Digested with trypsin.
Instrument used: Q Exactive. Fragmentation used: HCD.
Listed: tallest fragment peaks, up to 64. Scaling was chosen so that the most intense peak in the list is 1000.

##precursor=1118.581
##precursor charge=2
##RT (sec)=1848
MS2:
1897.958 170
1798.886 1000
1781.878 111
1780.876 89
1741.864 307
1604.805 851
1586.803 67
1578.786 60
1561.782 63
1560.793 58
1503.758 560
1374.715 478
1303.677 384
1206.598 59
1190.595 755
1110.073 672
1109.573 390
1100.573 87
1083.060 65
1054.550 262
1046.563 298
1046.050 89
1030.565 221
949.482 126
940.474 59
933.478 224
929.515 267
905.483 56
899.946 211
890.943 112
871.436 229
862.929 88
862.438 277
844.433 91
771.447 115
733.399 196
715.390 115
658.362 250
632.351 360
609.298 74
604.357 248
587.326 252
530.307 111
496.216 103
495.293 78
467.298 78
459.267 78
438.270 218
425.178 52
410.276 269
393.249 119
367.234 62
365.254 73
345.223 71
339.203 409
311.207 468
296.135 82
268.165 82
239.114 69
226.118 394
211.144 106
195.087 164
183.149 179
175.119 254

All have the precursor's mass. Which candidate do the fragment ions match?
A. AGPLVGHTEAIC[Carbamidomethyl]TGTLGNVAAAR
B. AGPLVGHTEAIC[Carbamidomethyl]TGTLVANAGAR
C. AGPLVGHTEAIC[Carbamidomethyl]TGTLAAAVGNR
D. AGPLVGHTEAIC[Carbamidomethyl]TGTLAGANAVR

Candidate D.

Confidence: almost certain
Peaks accounted for:
mz,ion
1798.886,y(18)
1604.805,y(16)
1190.595,y(12)
1110.073,precursor-NH3^2
1503.758,y(15)
1374.715,y(14)
311.207,a(4)
339.203,b(4)
226.118,b(3)
1109.573,precursor-H2O^2
1303.677,y(13)
632.351,b(7)
1741.864,y(17)
1046.563,b(11)
862.438,b(9)
410.276,a(5)
929.515,y(10)
1054.550,y(21)^2
175.119,y(1)
587.326,y(6)
658.362,y(7)
604.357,a(7)
871.436,y(17)^2
933.478,b(10)
1030.565,y(11)
438.270,b(5)
899.946,y(18)^2
733.399,b(8)
183.149,internal PL-CO
1897.958,y(19)
195.087,internal GH
949.482,y(19)^2
771.447,y(8)
715.390,b(8)-H2O
890.943,y(18)-H2O^2
530.307,y(5)
1781.878,y(18)-H2O isotope
211.144,internal PL
844.433,b(9)-H2O
1780.876,y(18)-H2O
862.929,y(17)-NH3^2
268.165,internal GPL
296.135,internal GHT
467.298,a(6)
459.267,y(4)
495.293,b(6)
345.223,y(3)
239.114,internal HT
1586.803,y(16)-H2O
1083.060,y(22)^2
367.234,internal GPLV
1578.786,b(16)
940.474,y(19)-H2O^2
1206.598,b(12)
1560.793,b(16)-H2O
905.483,a(10)
425.178,internal GHTE